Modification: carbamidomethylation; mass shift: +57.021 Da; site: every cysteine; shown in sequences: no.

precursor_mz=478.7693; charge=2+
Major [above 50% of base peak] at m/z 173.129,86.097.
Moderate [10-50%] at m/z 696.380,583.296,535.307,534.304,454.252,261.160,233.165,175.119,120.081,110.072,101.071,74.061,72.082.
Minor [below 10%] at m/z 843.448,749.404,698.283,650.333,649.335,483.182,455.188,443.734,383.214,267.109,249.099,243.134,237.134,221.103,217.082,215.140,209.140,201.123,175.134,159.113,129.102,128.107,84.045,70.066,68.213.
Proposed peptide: LFLEAAHR
ID confidence: 99%
Mods: none
Precursor mass error: +0.1 ppm
Cleavages seen: 6 of 7
Precursor neutral mass: 955.524 Da
Fragment matches: 175.12 (y1), 383.21 (y3), 454.25 (y4), 583.30 (y5), 696.38 (y6), 843.45 (y7), 261.16 (b2), 233.17 (a2), 215.14 (internal LE-CO), 243.13 (internal LE), 84.05 (imm. E-H2O), 86.10 (imm. L/I), 110.07 (imm. H), 120.08 (imm. F)

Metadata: Organisms in this study: Leishmania tarentolae and Trypanosoma cruzi cruzi. The peptides result from digestion with trypsin. The instrument used was Q Exactive.